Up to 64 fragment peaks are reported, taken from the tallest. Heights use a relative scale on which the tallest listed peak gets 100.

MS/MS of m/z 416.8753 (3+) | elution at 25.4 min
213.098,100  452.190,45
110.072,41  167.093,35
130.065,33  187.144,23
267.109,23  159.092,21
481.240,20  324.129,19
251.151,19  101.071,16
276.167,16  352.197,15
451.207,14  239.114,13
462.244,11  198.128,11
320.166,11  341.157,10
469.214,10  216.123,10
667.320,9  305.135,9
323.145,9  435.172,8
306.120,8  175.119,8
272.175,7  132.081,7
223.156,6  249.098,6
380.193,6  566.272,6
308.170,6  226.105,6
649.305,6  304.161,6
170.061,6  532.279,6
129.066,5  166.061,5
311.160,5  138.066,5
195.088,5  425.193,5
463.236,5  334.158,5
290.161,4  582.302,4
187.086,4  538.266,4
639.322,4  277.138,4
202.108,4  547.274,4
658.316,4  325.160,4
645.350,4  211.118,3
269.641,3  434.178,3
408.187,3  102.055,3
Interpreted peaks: 213.098 -> y(2), 341.157 -> y(3), 469.214 -> y(4), 582.302 -> y(5), 352.197 -> b(3), 481.240 -> b(4), 667.320 -> b(5), 195.088 -> y(2)-H2O, 323.145 -> y(3)-H2O, 324.129 -> y(3)-NH3, 451.207 -> y(4)-H2O, 452.190 -> y(4)-NH3, 649.305 -> b(5)-H2O, 325.160 -> b(5)-H2O++, 187.144 -> a(2), 639.322 -> a(5), 223.156 -> int. LH-CO, 239.114 -> int. HE-CO, 249.098 -> int. HE-H2O, 251.151 -> int. LH, 267.109 -> int. HE, 380.193 -> int. LHE, 566.272 -> int. LHEW, 101.071 -> imm. Q, 102.055 -> imm. E, 110.072 -> imm. H, 159.092 -> imm. W
Likeliest peptide: TLHEWLQQHG (near certain, 99%)
Calculated mass: 1247.6047 Da
Error: -0.5 ppm
Intensity explained: 62%
Cleavages seen: 6 of 9
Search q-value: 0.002
Protein: Multifunctional protein CAD (CAD, P27708)
Protein positions: 103-112
Organism: Homo sapiens
Order taken from the database: T1-H3, H9-G10

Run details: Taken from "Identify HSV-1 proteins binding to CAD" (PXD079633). Taxonomy: Homo sapiens. Sample details: strain: HEK293T; material: cell lysate; genotype: overexpression of Flag-tagged CAD; treatment: HSV-1 infection. Digest: trypsin. Instrument: Q Exactive (fragmentation by HCD).